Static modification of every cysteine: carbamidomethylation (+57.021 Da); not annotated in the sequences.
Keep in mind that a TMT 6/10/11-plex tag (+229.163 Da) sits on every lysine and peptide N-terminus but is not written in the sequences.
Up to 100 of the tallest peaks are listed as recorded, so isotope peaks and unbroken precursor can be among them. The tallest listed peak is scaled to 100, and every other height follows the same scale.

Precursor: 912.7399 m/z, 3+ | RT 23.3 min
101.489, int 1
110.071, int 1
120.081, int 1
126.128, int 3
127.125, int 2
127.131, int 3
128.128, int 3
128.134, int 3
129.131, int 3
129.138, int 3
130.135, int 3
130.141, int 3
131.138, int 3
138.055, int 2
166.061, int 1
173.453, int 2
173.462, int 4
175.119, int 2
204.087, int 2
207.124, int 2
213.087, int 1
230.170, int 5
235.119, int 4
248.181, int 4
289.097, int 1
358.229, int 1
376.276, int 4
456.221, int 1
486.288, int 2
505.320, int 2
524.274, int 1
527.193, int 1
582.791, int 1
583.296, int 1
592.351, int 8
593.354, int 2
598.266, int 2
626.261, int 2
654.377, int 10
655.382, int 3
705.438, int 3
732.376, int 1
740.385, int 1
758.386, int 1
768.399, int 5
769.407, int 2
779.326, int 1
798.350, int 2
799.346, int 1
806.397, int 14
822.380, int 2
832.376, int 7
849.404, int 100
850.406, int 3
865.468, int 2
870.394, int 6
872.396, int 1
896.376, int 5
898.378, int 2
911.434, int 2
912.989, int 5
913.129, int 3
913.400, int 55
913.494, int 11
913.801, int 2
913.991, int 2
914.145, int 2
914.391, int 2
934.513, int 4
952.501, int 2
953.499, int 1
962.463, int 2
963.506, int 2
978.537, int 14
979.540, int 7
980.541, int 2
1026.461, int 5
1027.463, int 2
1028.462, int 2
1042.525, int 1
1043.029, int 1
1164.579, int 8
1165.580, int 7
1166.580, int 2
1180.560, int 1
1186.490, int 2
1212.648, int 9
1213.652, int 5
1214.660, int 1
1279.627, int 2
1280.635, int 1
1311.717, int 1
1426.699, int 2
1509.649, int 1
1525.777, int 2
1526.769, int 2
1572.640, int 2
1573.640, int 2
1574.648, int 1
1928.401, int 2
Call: FM(ox)CNLDCQEEPDSCISEK
Match confidence: fairly confident, 90%
Modified residues: oxidation on M2 | Theoretical neutral mass: 2735.1953 Da | Mass error: +0.9 ppm | Explained intensity: 23% | Bonds covered: 11 of 17 | Protein's organism: Homo sapiens | Observed mass: 2735.198 Da
Peak annotations: 592.351 (y(3)) | 1164.579 (y(8)) | 1165.580 (y(8) iso1) | 230.170 (whole tag) | 1026.461 (b(6)) | 376.276 (y(1)) | 129.131 (tag reporter) | 128.134 (tag reporter) | 130.135 (tag reporter) | 127.131 (tag reporter) | 131.138 (tag reporter) | 126.128 (tag reporter) | 128.128 (tag reporter) | 129.138 (tag reporter) | 130.141 (tag reporter) | 705.438 (y(4)) | 127.125 (tag reporter) | 1166.580 (y(8) iso2) | 593.354 (y(3) iso1) | 962.463 (b(6)-CH4SO) | 952.501 (y(6)) | 865.468 (y(5)) | 1573.640 (b(10) iso1) | 505.320 (y(2)) | 798.350 (b(4)) | 1027.463 (b(6) iso1) | 1186.490 (b(7)) | 1028.462 (b(6) iso2) | 1572.640 (b(10)) | 953.499 (y(6) iso1) | 583.296 (y(8)²⁺ iso1) | 799.346 (b(4) iso1) | 120.081 (immonium F) | 524.274 (b(2)) | 1574.648 (b(10) iso2) | 582.791 (y(8)²⁺)

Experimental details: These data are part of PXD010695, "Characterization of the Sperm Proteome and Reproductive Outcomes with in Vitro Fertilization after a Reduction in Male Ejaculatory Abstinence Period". The biological source of the sample is Homo sapiens. Experimental condition: material: sperm from semen; clinical group: normal. Enzymatic digestion was performed using trypsin. Data were collected with HCD fragmentation on Orbitrap Fusion.